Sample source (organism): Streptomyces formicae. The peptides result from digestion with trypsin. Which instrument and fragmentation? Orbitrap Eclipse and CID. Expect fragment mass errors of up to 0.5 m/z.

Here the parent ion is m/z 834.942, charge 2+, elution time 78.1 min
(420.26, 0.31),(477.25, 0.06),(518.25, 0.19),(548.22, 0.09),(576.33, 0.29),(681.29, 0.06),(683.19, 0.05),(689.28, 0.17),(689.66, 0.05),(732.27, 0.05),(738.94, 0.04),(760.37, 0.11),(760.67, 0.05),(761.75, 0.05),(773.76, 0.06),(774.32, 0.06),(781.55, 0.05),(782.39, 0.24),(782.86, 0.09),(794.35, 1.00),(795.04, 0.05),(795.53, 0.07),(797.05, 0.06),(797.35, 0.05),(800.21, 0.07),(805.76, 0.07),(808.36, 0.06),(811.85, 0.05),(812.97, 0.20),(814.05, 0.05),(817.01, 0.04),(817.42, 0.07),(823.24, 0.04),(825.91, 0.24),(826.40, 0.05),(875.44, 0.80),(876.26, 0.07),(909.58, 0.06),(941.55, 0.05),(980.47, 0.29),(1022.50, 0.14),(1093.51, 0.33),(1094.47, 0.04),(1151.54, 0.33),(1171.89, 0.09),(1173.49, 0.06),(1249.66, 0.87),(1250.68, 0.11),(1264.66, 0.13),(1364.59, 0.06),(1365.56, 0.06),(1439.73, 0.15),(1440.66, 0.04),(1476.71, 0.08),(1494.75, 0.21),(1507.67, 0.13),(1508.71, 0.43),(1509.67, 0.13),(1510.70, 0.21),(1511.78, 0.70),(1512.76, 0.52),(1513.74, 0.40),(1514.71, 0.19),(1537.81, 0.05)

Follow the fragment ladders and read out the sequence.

The neutral mass of the precursor (m/z 834.942, 2+) is 1667.869 Da.

From the C-terminus, the y series, with water plus one proton (19.018) as its origin:
y(n) 518.25: +499.23 = an unassigned stretch
y(n) 794.35: +276.10 = perhaps E + F, or E + M(+15.99), or L/I + Y (order unknown)
y(n) 980.47: +186.12 = perhaps W, or A + D, or E + G, or S + V (order unknown)
y(n) 1093.51: +113.04 = L/I
y(n) 1249.66: +156.15 = perhaps R, or G + V (order unknown)
From the last y ion to the intact peptide (MH+): 419.22 = D with the terminal +304.21

Series: b; read from: N-terminus; start: a proton (1.007):
b1 420.26: +419.25 = D with the terminal +304.21
b2 477.25: +56.99 = G
b3 576.33: +99.08 = V
b4 689.28: +112.95 = L/I
b5 760.37: +71.09 = A
b6 875.44: +115.07 = D
b7 1022.50: +147.06 = F
b8 1151.54: +129.04 = E
b9 1264.66: +113.12 = L/I
b11 1494.75: +230.09 = perhaps D + D, or E + T, or M + V (order unknown)
MH+ less water exceeds the last b ion by 156.12, corresponding to R

These singly charged ions give only part of the sequence: (+304.21)-DGVLADFEL{230.09}R. L is written for L/I.

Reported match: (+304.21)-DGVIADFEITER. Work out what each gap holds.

The gap of 230.09 is TE, calculated 230.090.
Its calculated mass is 1667.869 Da, and the precursor gives 1667.869.

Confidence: 99%
Matched peaks: 420.26 is b1; 477.25 is b2; 518.25 is y4; 548.22 is a3; 576.33 is b3; 689.28 is b4; 760.37 is b5; 794.35 is y6; 825.91 is p-H2O++; 875.44 is b6; 876.26 is b6 M+1; 980.47 is y8; 1022.50 is b7; 1093.51 is y9; 1094.47 is y9 M+1; 1151.54 is b8; 1249.66 is y11; 1250.68 is y11 M+1; 1264.66 is b9; 1476.71 is b11-H2O; 1494.75 is b11